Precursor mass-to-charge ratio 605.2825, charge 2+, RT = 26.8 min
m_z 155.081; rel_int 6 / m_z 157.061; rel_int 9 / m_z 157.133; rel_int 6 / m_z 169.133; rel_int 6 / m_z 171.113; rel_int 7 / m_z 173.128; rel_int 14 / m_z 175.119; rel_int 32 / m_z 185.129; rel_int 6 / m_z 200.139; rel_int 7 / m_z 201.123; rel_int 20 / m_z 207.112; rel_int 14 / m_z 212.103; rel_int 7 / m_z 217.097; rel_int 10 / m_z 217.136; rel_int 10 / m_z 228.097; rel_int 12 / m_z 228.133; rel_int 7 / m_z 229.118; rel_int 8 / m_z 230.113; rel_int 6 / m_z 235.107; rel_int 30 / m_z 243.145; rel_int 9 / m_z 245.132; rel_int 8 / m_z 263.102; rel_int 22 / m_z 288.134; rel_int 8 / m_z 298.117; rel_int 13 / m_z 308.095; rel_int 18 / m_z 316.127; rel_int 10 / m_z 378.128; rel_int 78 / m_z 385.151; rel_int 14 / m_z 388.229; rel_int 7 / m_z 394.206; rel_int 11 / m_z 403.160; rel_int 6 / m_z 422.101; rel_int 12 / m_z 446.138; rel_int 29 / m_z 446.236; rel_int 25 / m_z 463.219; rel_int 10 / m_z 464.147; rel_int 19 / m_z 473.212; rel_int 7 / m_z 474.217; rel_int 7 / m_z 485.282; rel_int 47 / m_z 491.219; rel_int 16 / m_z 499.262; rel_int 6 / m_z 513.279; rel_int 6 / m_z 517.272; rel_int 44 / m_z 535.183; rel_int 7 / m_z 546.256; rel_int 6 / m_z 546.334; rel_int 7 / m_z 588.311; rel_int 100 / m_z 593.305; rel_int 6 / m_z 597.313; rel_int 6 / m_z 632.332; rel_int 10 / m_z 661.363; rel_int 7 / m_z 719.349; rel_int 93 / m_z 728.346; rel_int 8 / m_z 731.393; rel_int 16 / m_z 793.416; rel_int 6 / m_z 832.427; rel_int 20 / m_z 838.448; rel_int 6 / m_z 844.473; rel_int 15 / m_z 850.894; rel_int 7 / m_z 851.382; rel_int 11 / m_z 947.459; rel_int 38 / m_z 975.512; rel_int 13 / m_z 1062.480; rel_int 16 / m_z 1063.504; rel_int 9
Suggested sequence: FDDLMAAAAER (99%)
Modifications: none
Formula: C51H80N14O18S
Calculated monoisotopic mass: 1208.5496 Da
Explained intensity: 52%
Cleavages seen: 8 of 10
Source protein: Uncharacterized protein At2g34160-like isoform X1 (LOC104228048, A0A1U7WN78)
Observed mass: 1208.550 Da
Assignments: 588.31 -> y6, 719.35 -> y7, 378.13 -> b3, 517.27 -> y5, 947.46 -> y9, 175.12 -> y1, 235.11 -> a2, 446.24 -> y4, 263.10 -> b2, 832.43 -> y8, 201.12 -> DL-CO internal, 1062.48 -> y10, 217.14 -> LM-CO internal, 245.13 -> LM internal, 229.12 -> DL internal, 499.26 -> y5-H2O

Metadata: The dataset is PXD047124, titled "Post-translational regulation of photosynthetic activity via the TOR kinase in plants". The sample was prepared from Nicotiana benthamiana. Sample conditions: material: leaf; treatment: AZD-8055 (TOR inhibitor); dose: 10 µM. The digesting enzyme was trypsin. The instrument was Q Exactive, and the fragmentation method was HCD.